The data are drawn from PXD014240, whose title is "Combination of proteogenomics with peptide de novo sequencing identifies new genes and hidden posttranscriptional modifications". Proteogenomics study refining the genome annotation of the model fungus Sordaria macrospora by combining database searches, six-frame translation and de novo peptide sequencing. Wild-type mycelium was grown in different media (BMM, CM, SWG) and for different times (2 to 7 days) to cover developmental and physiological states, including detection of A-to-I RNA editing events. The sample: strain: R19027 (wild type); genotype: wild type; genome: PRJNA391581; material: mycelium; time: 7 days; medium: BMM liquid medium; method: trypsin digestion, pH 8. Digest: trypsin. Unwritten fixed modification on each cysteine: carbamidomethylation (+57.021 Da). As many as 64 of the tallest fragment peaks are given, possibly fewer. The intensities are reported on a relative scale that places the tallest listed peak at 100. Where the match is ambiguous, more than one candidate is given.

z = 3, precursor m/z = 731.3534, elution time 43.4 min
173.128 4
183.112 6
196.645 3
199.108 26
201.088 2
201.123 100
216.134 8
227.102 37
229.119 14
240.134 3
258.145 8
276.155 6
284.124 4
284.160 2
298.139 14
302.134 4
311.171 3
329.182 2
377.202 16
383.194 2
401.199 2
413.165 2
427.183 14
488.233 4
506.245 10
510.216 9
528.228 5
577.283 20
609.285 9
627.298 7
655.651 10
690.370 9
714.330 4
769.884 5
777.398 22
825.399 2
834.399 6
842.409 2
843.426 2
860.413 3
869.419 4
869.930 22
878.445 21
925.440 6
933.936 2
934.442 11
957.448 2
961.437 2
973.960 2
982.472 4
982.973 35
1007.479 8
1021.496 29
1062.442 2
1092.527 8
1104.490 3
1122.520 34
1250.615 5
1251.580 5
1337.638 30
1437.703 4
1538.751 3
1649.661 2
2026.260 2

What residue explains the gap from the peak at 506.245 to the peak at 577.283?
Here the gap is 71.038, a match for alanine (A) with its residue mass of 71.037.

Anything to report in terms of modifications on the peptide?
Modifications to report: none.

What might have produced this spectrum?
1. DLPEAETVSKDETSLAETEK (near certain)

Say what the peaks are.
201.123 -> a2, 227.102 -> internal PE, 1122.520 -> y10, 1337.638 -> y12, 199.108 -> internal PE-CO, 777.398 -> y7, 878.445 -> y8, 577.283 -> y5, 377.202 -> y3, 298.139 -> internal PEA, 427.183 -> internal PEAE, 229.119 -> b2, 506.245 -> y4, 690.370 -> y6, 216.134 -> internal SK, 1007.479 -> y9, 258.145 -> y2-H2O, 627.298 -> internal PEAETV, 276.155 -> y2, 925.440 -> y17-NH3^2, 1250.615 -> y11, 528.228 -> internal PEAET, 284.124 -> internal AET-H2O, 302.134 -> internal AET, 488.233 -> y4-H2O, 869.419 -> y16^2, 982.472 -> y18^2, 860.413 -> y16-H2O^2, 1104.490 -> y10-H2O, 825.399 -> y15-NH3^2, 201.088 -> internal EA, 933.936 -> y17^2, 973.960 -> y18-NH3^2

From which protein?
AMP-activated protein kinase glycogen-binding domain-containing protein (SMACR_07073, A0A8S8ZLW7), residues 455 to 474.